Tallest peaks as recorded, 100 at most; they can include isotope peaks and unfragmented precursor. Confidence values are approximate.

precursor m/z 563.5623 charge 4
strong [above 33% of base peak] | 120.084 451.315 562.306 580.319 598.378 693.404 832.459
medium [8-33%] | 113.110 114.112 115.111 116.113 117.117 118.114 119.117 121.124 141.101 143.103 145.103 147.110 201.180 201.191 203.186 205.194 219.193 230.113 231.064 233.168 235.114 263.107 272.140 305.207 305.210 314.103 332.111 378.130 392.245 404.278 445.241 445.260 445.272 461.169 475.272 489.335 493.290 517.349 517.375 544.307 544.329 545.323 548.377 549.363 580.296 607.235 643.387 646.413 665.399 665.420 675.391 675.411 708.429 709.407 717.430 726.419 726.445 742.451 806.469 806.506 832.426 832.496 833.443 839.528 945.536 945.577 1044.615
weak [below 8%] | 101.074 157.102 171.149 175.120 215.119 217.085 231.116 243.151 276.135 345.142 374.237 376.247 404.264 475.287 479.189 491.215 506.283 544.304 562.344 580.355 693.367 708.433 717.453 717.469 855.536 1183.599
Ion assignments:
598.378 → y(2)
451.315 → y(1)
693.404 → b(4)
580.319 → b(3)
115.111 → reporter ion
305.210 → whole tag
118.114 → reporter ion
116.113 → reporter ion
119.117 → reporter ion
113.110 → reporter ion
117.117 → reporter ion
675.391 → b(4)-H2O
806.506 → b(5)
114.112 → reporter ion
392.245 → b(1)
709.407 → y(3)-NH3
378.130 → internal FDD
726.445 → y(3)
839.528 → y(4)
493.290 → b(2)
708.429 → y(3)-H2O
1183.599 → b(8)
475.287 → b(2)-H2O
491.215 → internal LFDD
ID: [iTRAQ8plex]-STSLLFDDTQIQFK[iTRAQ8plex] - secure
PTMs: an iTRAQ 8-plex tag on the N-terminus and an iTRAQ 8-plex tag on K14; Molecular formula: C88[13C]14H163N23[15N]2O31; Monoisotopic mass: 2250.2357 Da; Explained intensity: 35%; Backbone bonds with an ion: 10 of 13; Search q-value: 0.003; Neutral mass: 2250.220 Da; Peptide ends: one end was not made by the enzyme

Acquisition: Sample species: Arachis hypogaea. Recorded for this sample: run type: fraction series; material: shell; extract: high-pH reversed-phase peptide fraction; itraq channels: mixed treatment conditions. Protein digestion was performed with trypsin. Measurements were performed with TripleTOF 5600 as the instrument.